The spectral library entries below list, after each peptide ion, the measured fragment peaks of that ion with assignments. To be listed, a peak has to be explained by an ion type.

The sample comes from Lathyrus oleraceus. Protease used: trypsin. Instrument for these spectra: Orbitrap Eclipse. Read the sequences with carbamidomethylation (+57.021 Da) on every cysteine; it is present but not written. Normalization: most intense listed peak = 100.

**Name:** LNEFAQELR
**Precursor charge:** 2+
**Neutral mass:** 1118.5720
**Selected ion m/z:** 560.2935
84.044, 1 (imm E-H2O); 86.096, 18 (imm L/I);
102.055, 2 (imm E); 120.081, 9 (imm F);
158.092, 2 (y1-NH3); 175.119, 13 (y1);
200.103, 2 (int(AQ)); 200.139, 7 (a2);
211.108, 20 (b2-NH3); 216.098, 6 (int(NE-CO));
226.083, 6 (int(NE-H2O)); 228.135, 39 (b2);
244.093, 11 (int(NE)); 249.124, 3 (int(EF-CO));
258.109, 1 (int(QE)); 271.177, 2 (y2-NH3);
277.119, 1 (int(EF)); 288.204, 20 (y2);
329.146, 2 (int(AQE)); 329.183, 2 (a3);
340.151, 14 (b3-NH3); 347.173, 2 (int(FAQ));
357.177, 19 (b3); 382.210, 2 (y6(2+));
391.162, 6 (int(NEF)); 399.235, 1 (y3-H2O);
417.247, 14 (y3); 462.199, 2 (int(NEFA));
487.220, 3 (b4-NH3); 527.295, 3 (y4-H2O);
528.280, 6 (y4-NH3); 545.305, 37 (y4);
599.316, 5 (y5-NH3); 616.342, 100 (y5);
746.382, 2 (y6-NH3); 763.410, 89 (y6);
874.443, 9 (y7-H2O); 875.426, 2 (y7-NH3);
892.452, 90 (y7); 989.469, 6 (y8-NH3);
1006.495, 31 (y8)
END
Certainty: secure, 99%

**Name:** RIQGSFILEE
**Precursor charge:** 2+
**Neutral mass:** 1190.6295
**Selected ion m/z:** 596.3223
86.096, 17 (imm L/I); 102.055, 8 (imm E);
120.081, 8 (imm F); 130.050, 8 (y1-H2O);
148.060, 18 (y1); 199.181, 2 (int(IL-CO));
215.139, 15 (int(LE-CO)); 227.176, 2 (int(IL));
243.134, 22 (int(LE)); 259.093, 53 (y2-H2O);
277.103, 7 (y2); 336.187, 3 (b6-H2O(2+));
372.178, 2 (y3-H2O); 390.187, 6 (y3);
398.252, 3 (b3); 401.732, 3 (b7(2+));
458.271, 2 (b8(2+)); 524.295, 3 (b5-H2O);
542.305, 7 (b5); 661.376, 8 (a6);
672.347, 2 (b6-NH3); 689.374, 61 (b6);
774.462, 38 (a7); 785.432, 3 (b7-NH3);
802.458, 100 (b7); 887.546, 39 (a8);
898.513, 1 (b8-NH3); 915.541, 73 (b8);
1016.587, 6 (a9); 1044.583, 18 (b9)
END
Certainty: secure, 99%